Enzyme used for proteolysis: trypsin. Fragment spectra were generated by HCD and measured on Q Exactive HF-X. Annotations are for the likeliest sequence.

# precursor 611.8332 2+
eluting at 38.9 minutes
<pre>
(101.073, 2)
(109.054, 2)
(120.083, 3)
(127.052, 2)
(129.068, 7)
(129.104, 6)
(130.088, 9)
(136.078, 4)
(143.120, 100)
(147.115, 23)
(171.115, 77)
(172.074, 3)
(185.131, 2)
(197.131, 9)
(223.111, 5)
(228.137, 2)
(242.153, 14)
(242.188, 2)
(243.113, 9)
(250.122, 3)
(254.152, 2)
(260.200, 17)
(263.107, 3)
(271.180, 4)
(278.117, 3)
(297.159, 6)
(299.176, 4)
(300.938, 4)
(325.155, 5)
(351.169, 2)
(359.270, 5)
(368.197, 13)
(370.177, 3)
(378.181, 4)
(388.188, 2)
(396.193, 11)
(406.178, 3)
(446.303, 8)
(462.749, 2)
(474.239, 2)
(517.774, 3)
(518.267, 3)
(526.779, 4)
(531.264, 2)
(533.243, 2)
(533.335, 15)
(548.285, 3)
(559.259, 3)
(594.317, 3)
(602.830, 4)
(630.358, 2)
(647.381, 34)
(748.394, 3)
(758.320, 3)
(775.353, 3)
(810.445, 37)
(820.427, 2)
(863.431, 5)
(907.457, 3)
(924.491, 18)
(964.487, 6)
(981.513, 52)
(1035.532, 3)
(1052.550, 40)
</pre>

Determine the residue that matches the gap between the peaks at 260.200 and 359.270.
Delta = 99.070; match: valine (V) (residue mass 99.068).

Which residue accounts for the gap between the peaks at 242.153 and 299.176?
Peak-to-peak difference 57.023; matches glycine (G), residue mass 57.021.

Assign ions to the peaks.
- 147.115: y(1) +K
- 260.200: y(2) +I
- 359.270: y(3) +V
- 446.303: y(4) +S
- 533.335: y(5) +S
- 647.381: y(6) +N
- 810.445: y(7) +Y
- 924.491: y(8) +N
- 462.749: y(8)++
- 981.513: y(9) +G
- 1052.550: y(10) +A
- 526.779: y(10)++
- 171.115: b(2) +GL
- 242.153: b(3) +A
- 299.176: b(4) +G
- 129.104: y(1)-H2O
- 130.088: y(1)-NH3
- 242.188: y(2)-H2O
- 630.358: y(6)-NH3
- 907.457: y(8)-NH3
- 964.487: y(9)-NH3
- 1035.532: y(10)-NH3
- 517.774: y(10)-H2O++
- 518.267: y(10)-NH3++
- 396.193: b(5)-NH3
- 559.259: b(6)-NH3
- 143.120: a(2)
- 271.180: a(4)
- 602.830: p-H2O++
- 101.073: int(AG-CO)
- 129.068: int(AG)
- 172.074: int(GN)
- 185.131: int(LA)
- 243.113: int(AGN)
- 250.122: int(NY-CO)
- 278.117: int(NY)
- 388.188: int(NSSV)
- 406.178: int(AGNY)
- 136.078: imm(Y)

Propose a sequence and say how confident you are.
  GLAGNYNSSVIK	99%